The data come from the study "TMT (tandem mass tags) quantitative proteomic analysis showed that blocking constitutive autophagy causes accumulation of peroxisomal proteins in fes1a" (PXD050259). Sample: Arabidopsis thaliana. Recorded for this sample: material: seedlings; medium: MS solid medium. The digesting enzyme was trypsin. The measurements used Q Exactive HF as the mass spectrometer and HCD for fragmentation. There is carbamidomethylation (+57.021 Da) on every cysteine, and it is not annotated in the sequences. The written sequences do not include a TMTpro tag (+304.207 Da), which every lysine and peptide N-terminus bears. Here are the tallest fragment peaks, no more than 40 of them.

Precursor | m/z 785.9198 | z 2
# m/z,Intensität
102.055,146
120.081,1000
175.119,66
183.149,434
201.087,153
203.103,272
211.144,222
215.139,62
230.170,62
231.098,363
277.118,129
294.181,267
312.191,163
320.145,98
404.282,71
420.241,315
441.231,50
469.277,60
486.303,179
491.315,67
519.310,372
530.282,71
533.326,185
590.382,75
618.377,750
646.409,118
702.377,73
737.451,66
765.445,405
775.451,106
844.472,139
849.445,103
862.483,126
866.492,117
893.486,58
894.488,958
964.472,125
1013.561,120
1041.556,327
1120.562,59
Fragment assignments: immonium F = 120.08; b5 = 894.49; b3 = 618.38; PI-CO internal = 183.15; b4 = 765.45; b2 = 519.31; TE internal = 231.10; b6 = 1041.56; b1 = 420.24; TE-CO internal = 203.10; PIT-H2O internal = 294.18; PI internal = 211.14; PIT internal = 312.19; y2-H2O = 201.09; immonium E = 102.06; FE internal = 277.12; a6 = 1013.56; a5 = 866.49; y3 = 320.15; a3 = 590.38; y5 = 530.28; a2 = 491.32; a4 = 737.45; IT internal = 215.14; PITE internal = 441.23
Peptide call: DVVFEFPITEA
ID confidence: 99%
Other contenders: none
Molecular formula: C68[13C]7H112N12[15N]2O22; Precursor mass error: -0.0 ppm; Protein match: Small ribosomal subunit protein eS7z (RPS7A, Q9C514); Residues: 181-191; Species: Arabidopsis thaliana; Neutral mass: 1569.825 Da
Another precursor seems to contribute: VEIESLFDGVDFSEPLTR/3 at m/z 786.41, with y1 = 175.12; y4 = 486.30; b2 = 533.33; b3 = 646.41; y6 = 702.38; b4 = 775.45; y7 = 849.45; b5 = 862.48; y8 = 964.47; y10 = 1120.56